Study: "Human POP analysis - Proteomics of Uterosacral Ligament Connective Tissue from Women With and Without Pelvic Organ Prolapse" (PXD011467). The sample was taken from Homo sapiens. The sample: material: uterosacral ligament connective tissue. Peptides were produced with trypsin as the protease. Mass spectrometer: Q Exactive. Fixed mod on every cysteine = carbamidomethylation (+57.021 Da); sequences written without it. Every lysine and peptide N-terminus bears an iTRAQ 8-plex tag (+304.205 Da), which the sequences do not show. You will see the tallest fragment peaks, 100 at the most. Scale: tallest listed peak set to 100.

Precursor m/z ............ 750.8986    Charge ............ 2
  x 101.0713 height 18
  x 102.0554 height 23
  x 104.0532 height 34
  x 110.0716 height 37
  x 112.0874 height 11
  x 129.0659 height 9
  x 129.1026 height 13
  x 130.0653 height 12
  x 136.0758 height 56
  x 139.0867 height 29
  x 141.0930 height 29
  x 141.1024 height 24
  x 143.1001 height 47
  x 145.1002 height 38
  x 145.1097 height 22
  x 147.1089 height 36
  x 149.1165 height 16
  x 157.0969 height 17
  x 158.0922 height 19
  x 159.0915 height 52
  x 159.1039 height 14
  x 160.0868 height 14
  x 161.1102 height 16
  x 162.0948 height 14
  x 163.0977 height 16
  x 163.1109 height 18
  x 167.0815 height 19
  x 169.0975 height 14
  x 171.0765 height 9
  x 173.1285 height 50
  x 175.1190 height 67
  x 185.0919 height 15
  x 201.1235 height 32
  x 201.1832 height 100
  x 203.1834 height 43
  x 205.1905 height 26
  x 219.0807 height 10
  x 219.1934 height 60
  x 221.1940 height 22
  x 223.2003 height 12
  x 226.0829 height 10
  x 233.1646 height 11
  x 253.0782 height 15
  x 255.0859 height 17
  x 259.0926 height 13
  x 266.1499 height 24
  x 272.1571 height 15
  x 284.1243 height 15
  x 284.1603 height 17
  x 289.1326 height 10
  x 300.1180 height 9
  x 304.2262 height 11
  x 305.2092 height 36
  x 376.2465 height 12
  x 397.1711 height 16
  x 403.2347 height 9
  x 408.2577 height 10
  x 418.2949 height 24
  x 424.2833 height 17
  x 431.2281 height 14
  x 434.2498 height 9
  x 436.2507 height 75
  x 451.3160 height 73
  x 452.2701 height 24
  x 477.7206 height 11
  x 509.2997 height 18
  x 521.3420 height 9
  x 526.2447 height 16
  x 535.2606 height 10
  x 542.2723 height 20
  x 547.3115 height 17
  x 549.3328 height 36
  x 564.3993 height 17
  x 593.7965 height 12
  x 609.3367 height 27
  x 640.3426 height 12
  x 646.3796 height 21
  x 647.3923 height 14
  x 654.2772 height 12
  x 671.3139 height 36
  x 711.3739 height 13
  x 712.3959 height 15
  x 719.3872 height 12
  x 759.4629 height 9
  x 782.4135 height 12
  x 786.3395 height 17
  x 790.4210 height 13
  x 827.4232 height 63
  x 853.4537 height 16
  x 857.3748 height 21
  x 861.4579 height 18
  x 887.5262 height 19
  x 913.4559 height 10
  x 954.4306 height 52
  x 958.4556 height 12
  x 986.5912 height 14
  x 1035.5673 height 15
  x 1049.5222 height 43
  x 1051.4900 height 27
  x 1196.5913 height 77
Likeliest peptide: FGMAAALAGTMR (0.90)
Modifications: only the fixed ones | Monoisotopic mass: 1499.7895 Da | Mass error: -4.6 ppm | Share of listed intensity explained: 16% | Bonds covered: 8 of 11 | Organism: Homo sapiens | Residues the ladder does not order: A8-M11
Fragment ions: 104.0532 = imm(M), 112.0874 = imm(R-NH3), 158.0922 = y(1)-NH3, 175.1190 = y(1), 289.1326 = y(2)-NH3, 305.2092 = tag ion, 424.2833 = a(1), 431.2281 = y(9) 2+, 509.2997 = b(2), 535.2606 = y(5), 640.3426 = b(3), 711.3739 = b(4), 719.3872 = y(7), 782.4135 = b(5), 790.4210 = y(8), 853.4537 = b(6), 861.4579 = y(9), 1049.5222 = y(11)
Likely interfering peptide: MLYDMENPPADEYFGR [z=3] - 542.2723 = y(4), 549.3328 = b(2), 671.3139 = y(5), 712.3959 = b(3), 786.3395 = y(6), 827.4232 = b(4), 857.3748 = y(7), 954.4306 = y(8)